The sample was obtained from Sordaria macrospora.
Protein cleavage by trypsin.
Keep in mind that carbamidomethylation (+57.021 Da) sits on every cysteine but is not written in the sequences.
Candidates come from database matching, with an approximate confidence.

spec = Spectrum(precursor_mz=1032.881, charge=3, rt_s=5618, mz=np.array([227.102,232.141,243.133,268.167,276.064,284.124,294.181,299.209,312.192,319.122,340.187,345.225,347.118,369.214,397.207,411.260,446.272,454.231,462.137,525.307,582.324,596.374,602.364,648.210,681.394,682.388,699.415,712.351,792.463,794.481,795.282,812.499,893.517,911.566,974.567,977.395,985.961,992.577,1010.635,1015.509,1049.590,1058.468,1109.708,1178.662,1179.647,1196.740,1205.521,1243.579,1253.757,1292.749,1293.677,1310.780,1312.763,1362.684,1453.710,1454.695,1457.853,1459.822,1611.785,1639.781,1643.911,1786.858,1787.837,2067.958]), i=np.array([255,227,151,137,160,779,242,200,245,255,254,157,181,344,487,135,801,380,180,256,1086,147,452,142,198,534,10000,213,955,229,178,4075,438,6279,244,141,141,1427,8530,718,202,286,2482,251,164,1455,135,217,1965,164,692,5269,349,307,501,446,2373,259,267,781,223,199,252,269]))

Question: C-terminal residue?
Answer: Arginine (R).

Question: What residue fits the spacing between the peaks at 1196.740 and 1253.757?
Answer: Gap of 57.017 observed, consistent with residue mass 57.021 for glycine (G).

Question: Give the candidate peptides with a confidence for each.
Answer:
1) GPELGKPITVGEDCWFGGSVVVLPGVTIGR (very strong, 99%)

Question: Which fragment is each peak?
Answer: 227.10: int(PE) | 232.14: y2 | 243.13: int(EL) | 268.17: int(LPG) | 276.06: int(DC) | 284.12: b3 | 294.18: int(PIT-H2O) | 299.21: int(LGK) | 312.19: int(PIT) | 319.12: int(CW-CO) | 340.19: b7++ | 345.23: y3 | 347.12: int(CW) | 369.21: a4 | 397.21: b4 | 411.26: int(PITV) | 446.27: y4 | 454.23: b5 | 525.31: b11++ | 582.32: b6 | 602.36: y6 | 682.39: y7-NH3 | 699.42: y7 | 792.46: b8 | 794.48: y8-H2O | 812.50: y8 | 893.52: b9 | 911.57: y9 | 974.57: b10-H2O | 985.96: b19-NH3++ | 992.58: b10 | 1010.64: y10 | 1015.51: y19-H2O++ | 1049.59: b11 | 1109.71: y11 | 1196.74: y12 | 1253.76: y13 | 1293.68: b13 | 1310.78: y14 | 1453.71: b14 | 1457.85: y15 | 1611.79: a15 | 1639.78: b15 | 1643.91: y16 | 1786.86: b16

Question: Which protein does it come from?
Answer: Maltose/galactoside acetyltransferase domain-containing protein (SMACR_08658, A0A8S8ZKL0), residues 163 to 192.

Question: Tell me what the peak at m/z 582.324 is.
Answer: For m/z 582.324, the assignment is b6: the first 6 residues (GPELGK), charge 1+.

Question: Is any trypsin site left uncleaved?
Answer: Count: 0.